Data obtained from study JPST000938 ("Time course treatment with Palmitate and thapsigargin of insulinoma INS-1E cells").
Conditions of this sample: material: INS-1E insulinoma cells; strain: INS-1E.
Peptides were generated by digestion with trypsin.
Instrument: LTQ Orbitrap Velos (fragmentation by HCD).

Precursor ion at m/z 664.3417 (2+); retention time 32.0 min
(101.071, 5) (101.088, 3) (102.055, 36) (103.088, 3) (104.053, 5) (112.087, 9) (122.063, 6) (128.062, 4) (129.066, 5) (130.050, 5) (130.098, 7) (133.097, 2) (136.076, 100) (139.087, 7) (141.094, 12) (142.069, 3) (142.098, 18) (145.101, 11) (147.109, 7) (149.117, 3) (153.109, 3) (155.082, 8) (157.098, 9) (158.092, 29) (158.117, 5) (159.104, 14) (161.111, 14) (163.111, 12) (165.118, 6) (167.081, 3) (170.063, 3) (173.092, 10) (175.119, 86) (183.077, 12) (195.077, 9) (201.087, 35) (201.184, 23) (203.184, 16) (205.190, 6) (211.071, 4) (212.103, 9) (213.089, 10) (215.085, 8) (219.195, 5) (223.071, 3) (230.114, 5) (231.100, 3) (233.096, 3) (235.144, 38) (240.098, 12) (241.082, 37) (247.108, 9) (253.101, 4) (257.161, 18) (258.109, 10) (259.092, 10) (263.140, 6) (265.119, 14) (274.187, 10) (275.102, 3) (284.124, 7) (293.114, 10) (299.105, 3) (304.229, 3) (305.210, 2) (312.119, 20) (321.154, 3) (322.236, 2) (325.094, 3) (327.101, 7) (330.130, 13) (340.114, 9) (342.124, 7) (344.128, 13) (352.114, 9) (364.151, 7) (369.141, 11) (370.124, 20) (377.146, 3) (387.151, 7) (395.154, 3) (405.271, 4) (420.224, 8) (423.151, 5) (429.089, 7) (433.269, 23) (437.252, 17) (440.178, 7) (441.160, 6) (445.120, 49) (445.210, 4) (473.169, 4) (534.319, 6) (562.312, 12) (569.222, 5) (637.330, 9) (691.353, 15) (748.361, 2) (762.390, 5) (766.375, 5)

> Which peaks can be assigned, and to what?
175.119: y1 +R, 274.187: y2 +V, 437.252: y3 +Y, 637.330: y5 +AE, 766.375: y6 +E, 433.269: b1 +(itraq8)-Q, 562.312: b2 +E, 691.353: b3 +E, 762.390: b4 +A, 158.092: y1-NH3, 257.161: y2-NH3, 420.224: y3-NH3, 748.361: y6-H2O, 405.271: a1, 534.319: a2, 312.119: int(EEA-H2O), 330.130: int(EEA), 364.151: int(AEY), 101.071: imm. Q, 102.055: imm. E, 112.087: imm. R-NH3, 136.076: imm. Y, 305.210: cleaved tag

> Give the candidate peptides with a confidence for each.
{"(itraq8)-QEEAEYVR": "firm"}

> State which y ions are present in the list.
y1, y2, y3, y5 and y6.

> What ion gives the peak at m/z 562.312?
The ion b2 accounts for m/z 562.312: the first 2 residues (QE), charge 1+.

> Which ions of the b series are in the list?
b1, b2, b3 and b4.

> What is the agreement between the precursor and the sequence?
The m/z calculates to 664.3434, so the error is -2.6 ppm.